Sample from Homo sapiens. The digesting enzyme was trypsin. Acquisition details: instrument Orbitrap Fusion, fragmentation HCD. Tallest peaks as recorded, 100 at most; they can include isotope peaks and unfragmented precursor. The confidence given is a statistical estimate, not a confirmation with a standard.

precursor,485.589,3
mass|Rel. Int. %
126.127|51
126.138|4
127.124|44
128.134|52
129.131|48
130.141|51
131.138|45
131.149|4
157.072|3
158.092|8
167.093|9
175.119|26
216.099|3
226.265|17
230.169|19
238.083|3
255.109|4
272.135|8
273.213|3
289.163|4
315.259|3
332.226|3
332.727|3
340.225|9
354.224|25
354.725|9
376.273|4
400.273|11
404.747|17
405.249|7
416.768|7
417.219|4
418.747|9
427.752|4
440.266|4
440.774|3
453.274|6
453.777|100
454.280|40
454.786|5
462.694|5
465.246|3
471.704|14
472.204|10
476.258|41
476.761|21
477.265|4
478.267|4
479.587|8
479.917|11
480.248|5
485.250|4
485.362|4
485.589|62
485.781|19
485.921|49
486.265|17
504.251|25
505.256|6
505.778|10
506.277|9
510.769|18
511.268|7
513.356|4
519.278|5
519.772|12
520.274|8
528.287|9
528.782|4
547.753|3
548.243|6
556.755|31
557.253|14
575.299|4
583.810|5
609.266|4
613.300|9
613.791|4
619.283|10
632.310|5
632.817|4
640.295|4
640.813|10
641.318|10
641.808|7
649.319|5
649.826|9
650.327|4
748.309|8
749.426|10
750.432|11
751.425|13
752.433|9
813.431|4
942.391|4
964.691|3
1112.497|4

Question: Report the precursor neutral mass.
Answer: M = (m/z − 1.00728) × 3 = 1453.745 Da.

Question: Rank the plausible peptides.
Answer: [TMT6plex]-LGIH[Carbamidomethyl]EDSQNR (very likely)

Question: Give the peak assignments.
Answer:
- y1 +R, 175.119
- y2 +N, 289.163
- y3 +Q, 417.219
- y4 +S, 504.251
- y5 +D, 619.283
- y6 +E, 748.309
- y7 +H[Carbamidomethyl], 942.391
- y7++, 471.704
- y9 +GI, 1112.497
- y9++, 556.755
- b2 +[TMT6plex]-LG, 400.273
- b3 +I, 513.356
- b4++ +H[Carbamidomethyl], 354.224
- b5++ +E, 418.747
- b6++ +D, 476.258
- b7++ +S, 519.772
- b8++ +Q, 583.810
- b9++ +N, 640.813
- y1-NH3, 158.092
- y2-NH3, 272.135
- y7-H2O++, 462.694
- y9-H2O++, 547.753
- y9-NH3++, 548.243
- b7-H2O++, 510.769
- b8-NH3++, 575.299
- b9-NH3++, 632.310
- a1, 315.259
- parent-H2O+++, 479.587
- parent-NH3+++, 479.917
- parent+++, 485.589
- int SQ, 216.099
- cleaved tag, 230.169
- reporter ion, 126.127
- reporter ion, 127.124
- reporter ion, 128.134
- reporter ion, 129.131
- reporter ion, 130.141
- reporter ion, 131.138
- reporter ion, 131.149
- b4++ M+1, 354.725
- y7++ M+1, 472.204
- b6++ M+1, 476.761
- b6++ M+2, 477.265
- parent-NH3+++ M+1, 480.248
- parent+++ M+1, 485.921
- y4 M+1, 505.256
- b7-H2O++ M+1, 511.268
- b7++ M+1, 520.274
- y9++ M+1, 557.253
- b9++ M+1, 641.318

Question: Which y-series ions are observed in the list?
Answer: y1, y2, y3, y4, y5, y6, y7 and y9.

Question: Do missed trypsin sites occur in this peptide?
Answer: Missed sites: 0.